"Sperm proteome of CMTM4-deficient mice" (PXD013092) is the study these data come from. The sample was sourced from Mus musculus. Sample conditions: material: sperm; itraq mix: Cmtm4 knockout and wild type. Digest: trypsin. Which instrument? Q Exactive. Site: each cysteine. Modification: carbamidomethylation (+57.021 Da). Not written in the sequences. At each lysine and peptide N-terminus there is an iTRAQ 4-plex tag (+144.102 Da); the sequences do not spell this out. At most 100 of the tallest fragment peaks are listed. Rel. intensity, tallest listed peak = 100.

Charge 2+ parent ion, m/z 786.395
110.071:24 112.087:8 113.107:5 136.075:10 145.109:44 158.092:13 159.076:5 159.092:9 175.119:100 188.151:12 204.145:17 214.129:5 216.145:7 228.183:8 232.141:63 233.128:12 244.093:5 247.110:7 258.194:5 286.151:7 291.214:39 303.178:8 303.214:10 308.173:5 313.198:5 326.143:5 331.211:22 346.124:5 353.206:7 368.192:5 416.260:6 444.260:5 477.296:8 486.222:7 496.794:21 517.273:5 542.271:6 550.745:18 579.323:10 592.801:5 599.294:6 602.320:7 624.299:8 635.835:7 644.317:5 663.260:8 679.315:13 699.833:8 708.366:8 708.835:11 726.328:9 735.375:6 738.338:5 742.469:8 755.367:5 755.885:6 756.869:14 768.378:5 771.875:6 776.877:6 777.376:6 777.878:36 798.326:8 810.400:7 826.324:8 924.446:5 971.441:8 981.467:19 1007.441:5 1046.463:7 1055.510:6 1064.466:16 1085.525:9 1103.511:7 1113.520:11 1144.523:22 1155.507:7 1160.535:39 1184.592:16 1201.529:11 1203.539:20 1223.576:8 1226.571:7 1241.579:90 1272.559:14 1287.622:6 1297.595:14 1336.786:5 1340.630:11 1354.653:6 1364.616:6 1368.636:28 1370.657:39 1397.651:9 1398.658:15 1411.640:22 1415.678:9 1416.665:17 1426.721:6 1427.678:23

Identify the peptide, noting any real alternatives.
#1 SVPYGSEEYLQR, 0.99

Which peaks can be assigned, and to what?
112.087 -> imm. R-17 | 136.075 -> imm. Y | 145.109 -> intact tag | 158.092 -> y1-17 | 175.119 -> y1 | 204.145 -> a1 | 232.141 -> b1 | 286.151 -> y2-17 | 303.178 -> y2 | 303.214 -> a2 | 313.198 -> b2-18 | 331.211 -> b2 | 346.124 -> int SEE | 416.260 -> y3 | 579.323 -> y4 | 663.260 -> int PYGSEE | 708.366 -> y5 | 735.375 -> b6 | 777.376 -> prec-18^2 | 777.878 -> prec-17^2 | 924.446 -> y7 | 981.467 -> y8 | 1144.523 -> y9 | 1223.576 -> y10-18 | 1241.579 -> y10 | 1340.630 -> y11 | 1397.651 -> b11 | 1398.658 -> b11 iso1

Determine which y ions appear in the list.
y1, y2, y3, y4, y5, y7, y8, y9, y10 and y11.

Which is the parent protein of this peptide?
AarF domain-containing protein kinase 1 (Adck1, Q9D0L4), residues 59 to 70.

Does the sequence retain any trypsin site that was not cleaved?
No missed sites.

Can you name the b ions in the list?
b1, b2, b6 and b11.